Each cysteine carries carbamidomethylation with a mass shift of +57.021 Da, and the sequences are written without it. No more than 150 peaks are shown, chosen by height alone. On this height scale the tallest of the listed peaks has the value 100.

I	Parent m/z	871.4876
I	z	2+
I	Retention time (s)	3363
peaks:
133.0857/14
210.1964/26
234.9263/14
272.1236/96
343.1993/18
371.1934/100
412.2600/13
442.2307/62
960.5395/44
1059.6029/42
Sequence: (+43.01)-DIVAQIVSASIAGDIVK
P(correct): 0.40
Next best: n/a
Neutral mass: 1740.961 Da
Annotated peaks: [(272.12, "b2"), (343.20, "a3"), (371.19, "b3"), (442.23, "b4"), (960.54, "y10"), (1059.60, "y11")]

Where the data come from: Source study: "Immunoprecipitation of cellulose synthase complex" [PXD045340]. Sample species: Arabidopsis thaliana. The sample: material: seedlings; genotype: expressing LTi6b-GFP; treatment: control bait LTi6b-GFP; time: 10 days old; extract: GFP-Trap immunoprecipitation, on-bead trypsin digest. Proteolysis: trypsin. The spectra come from Q Exactive, and fragmentation was by HCD.